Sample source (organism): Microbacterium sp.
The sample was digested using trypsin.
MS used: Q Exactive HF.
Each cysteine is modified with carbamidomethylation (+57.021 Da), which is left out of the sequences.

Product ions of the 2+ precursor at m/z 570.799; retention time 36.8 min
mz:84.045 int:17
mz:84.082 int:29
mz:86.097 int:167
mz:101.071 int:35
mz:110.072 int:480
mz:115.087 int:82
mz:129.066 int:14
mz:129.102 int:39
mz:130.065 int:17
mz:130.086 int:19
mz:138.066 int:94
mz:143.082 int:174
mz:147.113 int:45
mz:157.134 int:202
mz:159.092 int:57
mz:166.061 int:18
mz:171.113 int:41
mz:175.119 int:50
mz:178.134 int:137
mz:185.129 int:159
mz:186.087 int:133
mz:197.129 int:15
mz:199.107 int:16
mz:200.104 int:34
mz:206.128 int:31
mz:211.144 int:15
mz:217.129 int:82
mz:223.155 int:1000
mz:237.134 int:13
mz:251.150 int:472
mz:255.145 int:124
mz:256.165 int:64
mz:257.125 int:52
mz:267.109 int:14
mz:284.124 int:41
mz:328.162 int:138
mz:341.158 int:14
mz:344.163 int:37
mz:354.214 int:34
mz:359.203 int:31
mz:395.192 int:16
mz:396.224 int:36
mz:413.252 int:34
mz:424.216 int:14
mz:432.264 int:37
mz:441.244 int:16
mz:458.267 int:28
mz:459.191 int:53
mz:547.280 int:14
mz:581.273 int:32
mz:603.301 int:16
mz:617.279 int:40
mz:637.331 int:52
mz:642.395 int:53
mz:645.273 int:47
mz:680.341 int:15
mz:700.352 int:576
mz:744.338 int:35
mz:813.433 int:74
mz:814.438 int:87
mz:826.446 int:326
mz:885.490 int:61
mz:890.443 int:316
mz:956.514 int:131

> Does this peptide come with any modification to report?
No modification to report.

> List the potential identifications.
- AAGQIPGWQGR - 99%

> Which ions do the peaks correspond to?
imm Q-NH3	84.045
imm L/I	86.097
imm Q	101.071
a(2)	115.087
b(2)	143.082
imm W	159.092
y(1)	175.119
b(3)	200.104
internal AGQ	257.125
b(4)	328.162
internal PGW	341.158
internal GQIP	396.224
a(5)	413.252
b(5)-NH3	424.216
b(5)	441.244
y(5)	603.301
y(6)	700.352
y(7)	813.433

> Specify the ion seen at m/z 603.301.
At m/z 603.301 the ion is y(5), which denotes the last 5 residues (GWQGR), charge 1+.